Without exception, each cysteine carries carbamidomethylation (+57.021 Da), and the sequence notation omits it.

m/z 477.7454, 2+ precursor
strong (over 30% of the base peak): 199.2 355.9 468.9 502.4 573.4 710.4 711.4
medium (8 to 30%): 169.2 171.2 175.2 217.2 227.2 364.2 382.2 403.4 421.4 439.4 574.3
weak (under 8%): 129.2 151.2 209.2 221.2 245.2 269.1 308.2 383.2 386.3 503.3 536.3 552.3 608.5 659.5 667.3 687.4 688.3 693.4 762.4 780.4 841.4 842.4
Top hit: [Acetyl]-AMHAVIDR (prob. 0.85); else something unlisted (prob. 0.15)
Modified residues: acetylation on the N-terminus
Chemical formula: C40H67N13O12S
Matched intensity: 83%
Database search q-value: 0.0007
Protein match: Ribulose bisphosphate carboxylase large chain (rbcL, O03042)
Species: Arabidopsis thaliana
Neutral mass: 953.476 Da
Stretches of unproven order: I6-D7
Fragment annotation: {"y1": 175.2, "y3": 403.4, "y4": 502.4, "y5": 573.4, "y6": 710.4, "y6^2": 355.9, "y7": 841.4, "y7^2": 421.4, "b2": 245.2, "b3": 382.2, "b5": 552.3, "b7": 780.4, "y3-NH3": 386.3, "y6-NH3": 693.4, "b2-H2O": 227.2, "b3-H2O": 364.2, "b7-H2O": 762.4, "a2": 217.2, "precursor-H2O^2": 468.9, "b3 isotope": 383.2, "y4 isotope": 503.3, "y5 isotope": 574.3, "y6 isotope": 711.4, "y7 isotope": 842.4}

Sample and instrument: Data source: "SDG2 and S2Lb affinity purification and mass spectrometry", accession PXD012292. Sample organism: Arabidopsis thaliana. Sample details: material: seedlings; time: 10 days old. The digestion used trypsin. Mass spectrometer used: Orbitrap Fusion. The fragment scans are low resolution (about ±0.5 m/z).